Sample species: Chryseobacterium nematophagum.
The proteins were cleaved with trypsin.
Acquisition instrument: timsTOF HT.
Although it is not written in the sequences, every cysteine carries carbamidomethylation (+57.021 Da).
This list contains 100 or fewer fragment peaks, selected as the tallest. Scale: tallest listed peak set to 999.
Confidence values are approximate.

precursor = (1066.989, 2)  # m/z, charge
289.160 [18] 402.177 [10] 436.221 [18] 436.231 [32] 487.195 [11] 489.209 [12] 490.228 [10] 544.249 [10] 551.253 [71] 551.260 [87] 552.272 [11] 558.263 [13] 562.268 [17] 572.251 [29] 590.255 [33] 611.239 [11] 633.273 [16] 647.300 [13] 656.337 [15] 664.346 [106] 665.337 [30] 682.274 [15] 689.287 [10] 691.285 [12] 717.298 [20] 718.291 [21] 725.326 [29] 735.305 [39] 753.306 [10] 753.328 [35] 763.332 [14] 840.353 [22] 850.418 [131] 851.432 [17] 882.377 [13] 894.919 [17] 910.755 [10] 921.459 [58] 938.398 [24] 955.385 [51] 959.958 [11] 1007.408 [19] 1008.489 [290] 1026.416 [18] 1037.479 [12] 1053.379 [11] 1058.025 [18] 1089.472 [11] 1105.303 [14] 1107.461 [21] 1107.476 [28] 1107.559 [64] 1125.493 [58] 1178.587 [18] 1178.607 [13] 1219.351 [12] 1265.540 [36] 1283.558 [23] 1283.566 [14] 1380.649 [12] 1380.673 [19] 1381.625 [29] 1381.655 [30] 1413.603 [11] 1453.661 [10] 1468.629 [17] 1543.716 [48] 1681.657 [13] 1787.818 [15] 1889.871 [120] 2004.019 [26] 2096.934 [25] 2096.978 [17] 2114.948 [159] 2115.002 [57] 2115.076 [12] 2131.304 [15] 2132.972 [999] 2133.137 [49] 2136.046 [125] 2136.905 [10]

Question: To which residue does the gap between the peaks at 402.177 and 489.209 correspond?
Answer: Measured gap 87.032 versus residue mass 87.032: a match to serine (S).

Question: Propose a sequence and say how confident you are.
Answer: GWTGSTYSDAVSAWIDFNR (firm)

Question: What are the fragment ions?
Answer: 289.160 y2 | 436.231 y3 | 551.260 y4 | 664.346 y5 | 850.418 y6 | 921.459 y7 | 1008.489 y8 | 1107.559 y9 | 1178.587 y10 | 1380.649 y12 | 1543.716 y13 | 894.919 y16++ | 1889.871 y17 | 402.177 b4 | 489.209 b5 | 590.255 b6 | 753.328 b7 | 840.353 b8 | 955.385 b9 | 1026.416 b10 | 1125.493 b11 | 1283.558 b13 | 572.251 b6-H2O | 735.305 b7-H2O | 1107.476 b11-H2O | 1265.540 b13-H2O | 725.326 a7 | 2132.972 p | 490.228 internal IDFN | 562.268 internal WIDF

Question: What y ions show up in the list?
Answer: y2, y3, y4, y5, y6, y7, y8, y9, y10, y12, y13, y16 and y17.